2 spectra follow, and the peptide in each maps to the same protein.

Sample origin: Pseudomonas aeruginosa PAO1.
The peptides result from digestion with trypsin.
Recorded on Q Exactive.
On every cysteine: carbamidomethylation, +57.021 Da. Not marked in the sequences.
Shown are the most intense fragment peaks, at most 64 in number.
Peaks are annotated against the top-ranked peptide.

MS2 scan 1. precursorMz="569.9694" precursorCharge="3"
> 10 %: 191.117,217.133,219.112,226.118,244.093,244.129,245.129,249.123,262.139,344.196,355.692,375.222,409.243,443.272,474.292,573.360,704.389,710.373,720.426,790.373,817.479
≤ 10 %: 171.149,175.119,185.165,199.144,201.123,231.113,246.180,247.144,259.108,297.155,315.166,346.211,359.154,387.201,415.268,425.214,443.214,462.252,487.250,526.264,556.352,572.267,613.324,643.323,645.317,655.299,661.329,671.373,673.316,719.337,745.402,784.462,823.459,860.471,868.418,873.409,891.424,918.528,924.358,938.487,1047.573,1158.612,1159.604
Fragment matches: 262.139 [y2], 375.222 [y3], 474.292 [y4], 573.360 [y5], 720.426 [y6], 817.479 [y7], 409.243 [y7 2+], 918.528 [y8], 1047.573 [y9], 745.402 [y13 2+], 219.112 [b2], 661.329 [b6], 790.373 [b7], 891.424 [b8], 244.129 [y2-H2O], 1158.612 [y10-NH3], 643.323 [b6-H2O], 873.409 [b8-H2O], 191.117 [a2], 171.149 [int. VV-CO], 199.144 [int. VV], 217.133 [int. PF-CO], 245.129 [int. PF], 247.144 [int. FV], 315.166 [int. ADK], 344.196 [int. PFV], 346.211 [int. FVV], 359.154 [int. QET], 487.250 [int. KQET], 556.352 [int. PFVVI], 671.373 [int. PFVVID]
Top candidate: AFADKQETPFVVIDK
Conf.: 0.99

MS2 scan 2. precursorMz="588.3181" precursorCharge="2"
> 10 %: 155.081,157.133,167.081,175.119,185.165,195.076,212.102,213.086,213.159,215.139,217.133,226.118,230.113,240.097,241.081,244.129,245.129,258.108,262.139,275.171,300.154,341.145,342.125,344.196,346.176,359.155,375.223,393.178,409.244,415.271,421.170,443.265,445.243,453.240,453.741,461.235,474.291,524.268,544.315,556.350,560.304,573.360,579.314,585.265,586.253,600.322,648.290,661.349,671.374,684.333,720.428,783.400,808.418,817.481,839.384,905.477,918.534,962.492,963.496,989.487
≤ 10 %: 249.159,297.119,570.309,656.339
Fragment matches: 262.139 [y2], 375.223 [y3], 474.291 [y4], 573.360 [y5], 720.428 [y6], 817.481 [y7], 409.244 [y7 2+], 918.534 [y8], 258.108 [b2], 359.155 [b3], 244.129 [y2-H2O], 240.097 [b2-H2O], 241.081 [b2-NH3], 341.145 [b3-H2O], 585.265 [b5-H2O], 586.253 [b5-NH3], 684.333 [b6-H2O], 783.400 [b7-H2O], 230.113 [a2], 579.314 [p-H2O 2+], 185.165 [int. VI-CO], 213.159 [int. VI], 217.133 [int. PF-CO], 245.129 [int. PF], 344.196 [int. PFV], 346.176 [int. TPF], 443.265 [int. PFVV], 445.243 [int. TPFV], 556.350 [int. PFVVI], 671.374 [int. PFVVID]
Top candidate: QETPFVVIDK
Conf.: 0.99

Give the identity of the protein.
ornithine decarboxylase (speC, Q9HVQ3).

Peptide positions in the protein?
AFADKQETPFVVIDK (19-33), QETPFVVIDK (24-33).

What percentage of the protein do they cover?
4% of the sequence (15 out of 387 residues).